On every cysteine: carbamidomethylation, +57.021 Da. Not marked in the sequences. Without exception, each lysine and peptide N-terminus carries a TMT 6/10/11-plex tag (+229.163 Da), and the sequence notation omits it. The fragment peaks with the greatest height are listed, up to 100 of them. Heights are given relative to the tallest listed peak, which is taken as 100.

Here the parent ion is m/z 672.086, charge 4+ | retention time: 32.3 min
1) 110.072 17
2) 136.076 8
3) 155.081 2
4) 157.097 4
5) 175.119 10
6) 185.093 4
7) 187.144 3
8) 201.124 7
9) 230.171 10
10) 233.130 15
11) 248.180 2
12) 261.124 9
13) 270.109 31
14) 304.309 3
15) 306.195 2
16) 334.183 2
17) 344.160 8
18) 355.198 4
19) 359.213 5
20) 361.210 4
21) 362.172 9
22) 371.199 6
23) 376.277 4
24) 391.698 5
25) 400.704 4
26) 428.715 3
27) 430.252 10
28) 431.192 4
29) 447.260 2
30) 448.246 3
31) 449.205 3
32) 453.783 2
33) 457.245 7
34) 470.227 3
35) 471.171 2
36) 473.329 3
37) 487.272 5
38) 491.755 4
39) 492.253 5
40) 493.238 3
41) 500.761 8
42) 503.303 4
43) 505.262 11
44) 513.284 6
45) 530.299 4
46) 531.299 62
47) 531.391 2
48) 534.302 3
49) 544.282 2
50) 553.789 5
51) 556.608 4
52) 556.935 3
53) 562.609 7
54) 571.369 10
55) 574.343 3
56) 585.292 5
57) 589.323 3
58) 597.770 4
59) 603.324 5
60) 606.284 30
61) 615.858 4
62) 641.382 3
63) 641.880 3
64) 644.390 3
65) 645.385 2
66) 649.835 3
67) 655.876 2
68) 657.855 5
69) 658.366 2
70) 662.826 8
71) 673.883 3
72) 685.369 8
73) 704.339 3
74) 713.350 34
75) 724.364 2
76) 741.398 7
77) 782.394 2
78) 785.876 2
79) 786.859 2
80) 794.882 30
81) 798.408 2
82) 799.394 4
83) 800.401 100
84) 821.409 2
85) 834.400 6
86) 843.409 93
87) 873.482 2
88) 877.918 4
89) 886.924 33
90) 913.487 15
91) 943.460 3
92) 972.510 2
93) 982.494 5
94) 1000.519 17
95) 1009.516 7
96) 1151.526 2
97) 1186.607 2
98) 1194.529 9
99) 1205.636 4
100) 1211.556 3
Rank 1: EATPGDISPYTIPEEDRHCIR [99%]
Modified residues: only the fixed ones; Intensity explained: 77%; Bond coverage: 16 of 20; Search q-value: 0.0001
Ions assigned: 110.07 is immonium H | 136.08 is immonium Y | 155.08 is internal-PG | 157.10 is internal-SP-CO | 175.12 is y1 | 185.09 is internal-SP | 201.12 is internal-IS | 230.17 is tag ion | 233.13 is internal-PY-CO | 261.12 is internal-PY | 270.11 is internal-PGD | 344.16 is internal-PYT-H2O | 359.21 is b1 | 362.17 is internal-PYT | 371.20 is y5 2+ | 428.72 is y6 2+ | 430.25 is b2 | 449.21 is internal-SPYT | 470.23 is internal-PGDIS | 471.17 is internal-PEED | 493.24 is y7 2+ | 503.30 is a3 | 513.28 is b3-H2O | 531.30 is b3 | 562.61 is y13 3+ | 585.29 is y4 | 597.77 is y9-NH3 2+ | 606.28 is y9 2+ | 662.83 is y10 2+ | 685.37 is b5 | 704.34 is y11-H2O 2+ | 713.35 is y11 2+ | 724.36 is y5-NH3 | 741.40 is y5 | 782.39 is b6-H2O | 785.88 is y12-H2O 2+ | 794.88 is y12 2+ | 800.40 is b6 | 834.40 is y13-H2O 2+ | 843.41 is y13 2+ | 877.92 is y14-H2O 2+ | 886.92 is y14 2+ | 913.49 is b7 | 943.46 is y15 2+ | 1000.52 is b8 | 1194.53 is y9-NH3 | 1211.56 is y9

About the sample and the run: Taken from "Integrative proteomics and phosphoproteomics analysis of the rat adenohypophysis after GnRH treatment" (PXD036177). The sample was prepared from Rattus norvegicus. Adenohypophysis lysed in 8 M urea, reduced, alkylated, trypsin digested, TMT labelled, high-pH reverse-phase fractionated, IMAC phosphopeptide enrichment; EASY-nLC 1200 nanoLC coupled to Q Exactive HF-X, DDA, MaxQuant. Proteins were digested with trypsin. Fragmentation was done with HCD.